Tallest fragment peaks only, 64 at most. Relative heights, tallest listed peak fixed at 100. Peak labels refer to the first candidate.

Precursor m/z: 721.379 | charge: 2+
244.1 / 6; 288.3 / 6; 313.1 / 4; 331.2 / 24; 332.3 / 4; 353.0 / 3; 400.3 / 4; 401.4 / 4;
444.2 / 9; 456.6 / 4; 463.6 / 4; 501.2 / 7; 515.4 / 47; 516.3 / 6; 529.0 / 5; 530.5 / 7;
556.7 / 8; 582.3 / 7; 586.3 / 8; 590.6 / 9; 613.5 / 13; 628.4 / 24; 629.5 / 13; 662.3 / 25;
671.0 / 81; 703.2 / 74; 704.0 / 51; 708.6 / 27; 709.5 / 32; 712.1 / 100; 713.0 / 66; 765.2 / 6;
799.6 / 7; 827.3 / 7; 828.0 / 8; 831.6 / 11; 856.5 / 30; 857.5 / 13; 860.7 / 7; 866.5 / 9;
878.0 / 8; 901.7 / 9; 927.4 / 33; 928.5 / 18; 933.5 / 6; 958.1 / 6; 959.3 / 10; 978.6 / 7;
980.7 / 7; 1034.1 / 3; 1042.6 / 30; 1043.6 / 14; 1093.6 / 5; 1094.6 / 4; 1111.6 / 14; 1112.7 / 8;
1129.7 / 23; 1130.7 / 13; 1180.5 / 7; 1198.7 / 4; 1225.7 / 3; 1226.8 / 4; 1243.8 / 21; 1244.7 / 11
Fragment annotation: y(2) +PK (244.1), y(3) +S (331.2), y(4) +L (444.2), y(5) +A (515.4), y(6) +I (628.4), y(8) +EV (856.5), y(10) +DA (1042.6), y(11) +S (1129.7), y(12) +N (1243.8), y(13)++ +P (671.0), b(3) +TPN (313.1), b(4) +S (400.3), b(6) +DA (586.3), b(11) (1111.6), b(12) +S (1198.7), y(12)-H2O (1225.7), y(12)-H2O++ (613.5), b(11)-H2O (1093.6), b(9) or y(9) (927.4), prec-H2O++ (712.1), y(5) 13C (516.3), y(8) 13C (857.5), y(10) 13C (1043.6), y(11) 13C (1130.7), y(12) 13C (1244.7)
ID: TPNSDAEVIALSPK
Posterior probability: 99%
Not ruled out: none in contention
Modified residues: none
Calculated monoisotopic mass: 1440.7460 Da
Bonds covered: 10 of 13
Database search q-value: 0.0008
Neutral mass: 1440.743 Da

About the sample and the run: Sample: Arabidopsis thaliana. Protease: trypsin. The experiment used LTQ Orbitrap Velos as its mass spectrometer. Fragment masses are of low resolution, good to about 0.5 m/z.